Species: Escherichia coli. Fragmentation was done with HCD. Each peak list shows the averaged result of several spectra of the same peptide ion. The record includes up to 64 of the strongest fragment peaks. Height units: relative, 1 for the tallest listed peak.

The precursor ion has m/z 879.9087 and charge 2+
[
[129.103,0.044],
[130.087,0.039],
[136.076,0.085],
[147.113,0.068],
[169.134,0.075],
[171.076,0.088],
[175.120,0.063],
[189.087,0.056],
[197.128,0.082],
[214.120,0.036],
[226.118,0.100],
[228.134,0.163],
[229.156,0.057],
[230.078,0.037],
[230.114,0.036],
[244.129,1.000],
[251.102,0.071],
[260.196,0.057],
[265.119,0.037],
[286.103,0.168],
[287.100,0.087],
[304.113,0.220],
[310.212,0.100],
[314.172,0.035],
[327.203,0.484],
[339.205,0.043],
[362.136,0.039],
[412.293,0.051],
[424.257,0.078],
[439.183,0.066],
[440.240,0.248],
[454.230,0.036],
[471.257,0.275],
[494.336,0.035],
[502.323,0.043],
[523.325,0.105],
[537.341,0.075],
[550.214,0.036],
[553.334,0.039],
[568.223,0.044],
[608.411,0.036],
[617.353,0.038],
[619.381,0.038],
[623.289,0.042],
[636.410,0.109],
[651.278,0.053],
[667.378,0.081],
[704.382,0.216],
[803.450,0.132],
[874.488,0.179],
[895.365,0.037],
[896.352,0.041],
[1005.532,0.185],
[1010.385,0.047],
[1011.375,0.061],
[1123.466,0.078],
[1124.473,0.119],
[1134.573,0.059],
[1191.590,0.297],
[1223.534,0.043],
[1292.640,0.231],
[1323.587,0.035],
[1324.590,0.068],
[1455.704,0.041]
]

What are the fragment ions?
147.113 y(1), 260.196 y(2), 502.323 y(4), 617.353 y(5), 704.382 y(6), 803.450 y(7), 874.488 y(8), 1005.532 y(9), 1134.573 y(10), 1191.590 y(11), 1292.640 y(12), 1455.704 y(13), 189.087 b(2), 304.113 b(3), 568.223 b(5), 129.103 y(1)-H2O, 130.087 y(1)-NH3, 171.076 b(2)-H2O, 286.103 b(3)-H2O, 550.214 b(5)-H2O, 136.076 immonium Y

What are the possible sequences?
- STDYTGEMAVSDEILK: high, 99%